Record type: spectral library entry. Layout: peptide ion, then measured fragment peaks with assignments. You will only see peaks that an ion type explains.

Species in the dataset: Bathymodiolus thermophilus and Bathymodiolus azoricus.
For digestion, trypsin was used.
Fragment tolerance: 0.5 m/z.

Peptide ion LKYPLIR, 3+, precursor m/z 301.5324
288.3 (int. 100) "y2"
395.5 (int. 49) "y6(2+)"
331.5 (int. 15) "y5(2+)"
502.4 (int. 12) "b4"
401.4 (int. 12) "y3"
251.9 (int. 6) "b4(2+)"
249.8 (int. 5) "y4(2+)"
175.1 (int. 5) "y1"
405.5 (int. 4) "b3"
503.3 (int. 4) "b4 13C"
242.2 (int. 3) "b2"
402.4 (int. 3) "y3 13C"
615.6 (int. 3) "b5"
406.5 (int. 1) "b3 13C"
Match probability: 99%

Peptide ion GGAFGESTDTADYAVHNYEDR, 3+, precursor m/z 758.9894
972.1 (int. 100) "y17(2+)"
879.1 (int. 63) "y15(2+)"
835.6 (int. 24) "y14(2+)"
943.6 (int. 24) "y16(2+)"
697.3 (int. 18) "y18(3+)"
1045.6 (int. 15) "y18(2+)"
785.0 (int. 11) "y13(2+)"
501.3 (int. 7) "b6-H2O"
727.4 (int. 7) "y12(2+)"
519.1 (int. 4) "b6"
390.3 (int. 2) "b5"
641.4 (int. 2) "y10(2+)"
696.4 (int. 2) "y5"
Match probability: 99%